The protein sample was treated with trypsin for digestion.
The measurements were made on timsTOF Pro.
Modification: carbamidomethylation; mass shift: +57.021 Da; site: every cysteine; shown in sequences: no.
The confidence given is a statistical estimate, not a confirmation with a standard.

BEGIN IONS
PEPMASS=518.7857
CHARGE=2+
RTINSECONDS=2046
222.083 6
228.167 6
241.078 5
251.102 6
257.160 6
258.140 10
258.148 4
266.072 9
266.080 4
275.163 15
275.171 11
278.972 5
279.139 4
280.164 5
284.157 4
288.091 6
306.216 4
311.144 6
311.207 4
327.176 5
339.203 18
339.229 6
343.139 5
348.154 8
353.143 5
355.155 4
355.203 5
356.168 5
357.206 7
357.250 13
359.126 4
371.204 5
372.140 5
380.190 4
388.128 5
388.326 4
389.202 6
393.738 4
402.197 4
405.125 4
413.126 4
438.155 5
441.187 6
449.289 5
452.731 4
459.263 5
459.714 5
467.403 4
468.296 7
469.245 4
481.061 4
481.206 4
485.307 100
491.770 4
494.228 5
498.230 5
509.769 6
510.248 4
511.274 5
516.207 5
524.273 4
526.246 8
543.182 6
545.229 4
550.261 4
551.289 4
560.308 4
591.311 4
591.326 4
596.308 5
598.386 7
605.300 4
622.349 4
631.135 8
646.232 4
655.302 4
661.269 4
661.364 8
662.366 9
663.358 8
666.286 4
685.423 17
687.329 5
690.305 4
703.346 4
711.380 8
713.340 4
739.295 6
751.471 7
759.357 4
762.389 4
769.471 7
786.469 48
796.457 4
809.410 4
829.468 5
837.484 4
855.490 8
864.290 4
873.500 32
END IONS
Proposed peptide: YSTSLPIQK (99%)
Modified residues: none
Precursor error: -3.1 ppm
Explained intensity: 36%
Precursor neutral mass: 1035.557 Da
Marked peaks:
b2+ 251.102
y2-H2O+ 257.160
y2+ 275.171
int(PIQ) 339.203
int(STSL) 389.202
y7++ 393.738
y4+ 485.307
y5+ 598.386
y6+ 685.423
y7+ 786.469
y8-H2O+ 855.490
y8+ 873.500